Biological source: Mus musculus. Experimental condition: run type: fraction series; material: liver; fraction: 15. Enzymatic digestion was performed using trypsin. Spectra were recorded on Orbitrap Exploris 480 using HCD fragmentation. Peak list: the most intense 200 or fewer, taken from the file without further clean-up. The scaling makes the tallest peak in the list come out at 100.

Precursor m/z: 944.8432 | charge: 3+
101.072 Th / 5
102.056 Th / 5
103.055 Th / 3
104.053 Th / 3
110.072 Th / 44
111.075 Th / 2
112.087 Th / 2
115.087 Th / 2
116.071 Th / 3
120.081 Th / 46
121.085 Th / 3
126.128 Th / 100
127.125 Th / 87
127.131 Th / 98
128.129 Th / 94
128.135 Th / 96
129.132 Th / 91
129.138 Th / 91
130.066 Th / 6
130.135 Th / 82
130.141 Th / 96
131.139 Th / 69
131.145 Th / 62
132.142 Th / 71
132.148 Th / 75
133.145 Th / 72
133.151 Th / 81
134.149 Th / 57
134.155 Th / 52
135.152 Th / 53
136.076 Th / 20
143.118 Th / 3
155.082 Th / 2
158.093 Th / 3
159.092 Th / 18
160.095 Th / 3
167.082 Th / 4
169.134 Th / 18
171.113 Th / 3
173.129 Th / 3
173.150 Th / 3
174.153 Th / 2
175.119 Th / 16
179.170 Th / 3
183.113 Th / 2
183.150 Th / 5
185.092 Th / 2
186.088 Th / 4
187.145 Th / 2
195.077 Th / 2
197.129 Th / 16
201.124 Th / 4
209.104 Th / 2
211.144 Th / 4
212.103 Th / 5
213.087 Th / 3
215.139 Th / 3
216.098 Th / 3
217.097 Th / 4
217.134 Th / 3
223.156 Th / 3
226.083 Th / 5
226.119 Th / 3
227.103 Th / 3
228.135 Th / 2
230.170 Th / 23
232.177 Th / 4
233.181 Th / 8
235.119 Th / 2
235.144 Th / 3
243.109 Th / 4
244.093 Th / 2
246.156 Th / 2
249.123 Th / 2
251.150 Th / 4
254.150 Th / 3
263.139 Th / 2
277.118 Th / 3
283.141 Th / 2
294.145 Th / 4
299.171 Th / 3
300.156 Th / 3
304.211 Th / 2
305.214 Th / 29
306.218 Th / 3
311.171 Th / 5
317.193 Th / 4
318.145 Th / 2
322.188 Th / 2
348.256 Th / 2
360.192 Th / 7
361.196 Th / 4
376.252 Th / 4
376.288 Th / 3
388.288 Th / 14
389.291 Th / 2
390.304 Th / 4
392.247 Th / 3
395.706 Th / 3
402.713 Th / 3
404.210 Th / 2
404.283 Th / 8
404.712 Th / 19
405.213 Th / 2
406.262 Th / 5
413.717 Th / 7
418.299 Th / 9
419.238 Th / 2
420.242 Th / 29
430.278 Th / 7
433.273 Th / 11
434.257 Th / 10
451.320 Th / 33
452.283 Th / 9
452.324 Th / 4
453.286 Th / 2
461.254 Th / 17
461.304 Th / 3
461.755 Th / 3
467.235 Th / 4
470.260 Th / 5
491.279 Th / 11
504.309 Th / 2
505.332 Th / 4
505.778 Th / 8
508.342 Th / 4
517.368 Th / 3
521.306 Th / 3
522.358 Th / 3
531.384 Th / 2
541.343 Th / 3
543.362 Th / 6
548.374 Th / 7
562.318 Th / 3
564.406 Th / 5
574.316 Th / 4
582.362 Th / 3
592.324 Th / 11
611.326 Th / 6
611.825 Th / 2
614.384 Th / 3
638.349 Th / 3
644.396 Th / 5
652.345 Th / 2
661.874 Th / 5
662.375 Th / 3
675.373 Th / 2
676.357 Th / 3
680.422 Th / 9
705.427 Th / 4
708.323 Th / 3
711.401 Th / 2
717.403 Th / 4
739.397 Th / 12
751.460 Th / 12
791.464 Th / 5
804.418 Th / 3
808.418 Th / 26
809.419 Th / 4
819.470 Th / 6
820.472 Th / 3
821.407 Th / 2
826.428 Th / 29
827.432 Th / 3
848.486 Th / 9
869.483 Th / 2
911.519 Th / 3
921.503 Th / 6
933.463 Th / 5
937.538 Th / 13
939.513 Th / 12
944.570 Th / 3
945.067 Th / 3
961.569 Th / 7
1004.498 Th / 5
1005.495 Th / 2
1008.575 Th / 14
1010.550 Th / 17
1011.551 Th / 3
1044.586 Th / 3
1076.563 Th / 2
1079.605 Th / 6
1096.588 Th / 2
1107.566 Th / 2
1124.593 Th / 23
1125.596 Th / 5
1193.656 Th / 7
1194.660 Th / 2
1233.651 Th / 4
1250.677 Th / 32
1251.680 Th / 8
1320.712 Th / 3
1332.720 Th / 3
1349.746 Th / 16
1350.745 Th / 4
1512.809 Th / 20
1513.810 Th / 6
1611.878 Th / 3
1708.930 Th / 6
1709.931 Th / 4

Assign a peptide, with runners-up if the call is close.
[+304.2071]-DATFSIANPVYVGNAAWAHILAAR, 99%

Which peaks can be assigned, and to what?
mz,ion
175.119,y1
246.156,y2
317.193,y3
430.278,y4
543.362,y5
680.422,y6
751.460,y7
937.538,y8
1008.575,y9
1079.605,y10
1193.656,y11
1250.677,y12
1349.746,y13
675.373,y13++
1512.809,y14
1611.878,y15
1708.930,y16
420.242,b1
491.279,b2
592.324,b3
739.397,b4
826.428,b5
939.513,b6
1010.550,b7
1124.593,b8
1320.712,b10
158.093,y1-NH3
1233.651,y12-NH3
1332.720,y13-NH3
574.316,b3-H2O
808.418,b5-H2O
921.503,b6-H2O
1107.566,b8-NH3
392.247,a1
711.401,a4
911.519,a6
169.134,internal PV-CO
173.129,internal SI-CO
183.113,internal SI-H2O
186.088,internal AN
197.129,internal PV
201.124,internal SI
209.104,internal AH
212.103,internal NP
223.156,internal HI-CO
235.144,internal VY-CO
243.109,internal GNA
249.123,internal TF
251.150,internal HI
263.139,internal VY
283.141,internal ANP
299.171,internal IAN
311.171,internal NPV
322.188,internal AHI
360.192,internal PVY
110.072,H immonium
112.087,R-NH3 immonium
120.081,F immonium
136.076,Y immonium
159.092,W immonium
305.214,tag ion
126.128,reporter ion
127.125,reporter ion
127.131,reporter ion
128.129,reporter ion
128.135,reporter ion
129.132,reporter ion
129.138,reporter ion
130.135,reporter ion
130.141,reporter ion
131.139,reporter ion
131.145,reporter ion
132.142,reporter ion
132.148,reporter ion
133.145,reporter ion
133.151,reporter ion
134.149,reporter ion
134.155,reporter ion
135.152,reporter ion
111.075,H immonium M+1
121.085,F immonium M+1
160.095,W immonium M+1
306.218,tag ion M+1
361.196,internal PVY M+1
809.419,b5-H2O M+1
827.432,b5 M+1
1011.551,b7 M+1
1125.596,b8 M+1
1194.660,y11 M+1
1251.680,y12 M+1
1350.745,y13 M+1
1513.810,y14 M+1
1709.931,y16 M+1